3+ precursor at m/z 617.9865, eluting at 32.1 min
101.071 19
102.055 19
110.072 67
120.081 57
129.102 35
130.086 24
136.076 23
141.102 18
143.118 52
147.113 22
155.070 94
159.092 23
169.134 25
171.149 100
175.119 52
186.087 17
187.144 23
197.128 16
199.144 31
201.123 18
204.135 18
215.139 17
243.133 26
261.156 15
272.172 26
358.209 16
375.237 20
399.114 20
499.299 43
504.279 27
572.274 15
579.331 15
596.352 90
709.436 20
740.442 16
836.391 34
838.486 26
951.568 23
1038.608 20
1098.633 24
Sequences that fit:
1. VVEEC[Carbamidomethyl]HFIELPPLNR, 99%
Formula: C83H130N22O24S
Calculated monoisotopic mass: 1850.9349 Da
Error: +1.5 ppm
Intensity explained: 49%
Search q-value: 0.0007
Precursor neutral mass: 1850.938 Da
Residues the ladder does not order: E3-H6, P12-N14
Fragment matches:
- immonium E, 102.055
- immonium H, 110.072
- immonium F, 120.081
- a(2), 171.149
- y(1), 175.119
- b(2), 199.144
- internal IE-CO, 215.139
- internal IE, 243.133
- y(4), 499.299
- y(5)-NH3, 579.331
- y(5), 596.352
- y(6), 709.436
- y(7), 838.486
- y(8), 951.568
- y(9), 1098.633

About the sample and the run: The origin of the sample is Methylomonas sp. Digestion was done with trypsin. Data were collected with HCD fragmentation on Q Exactive Plus.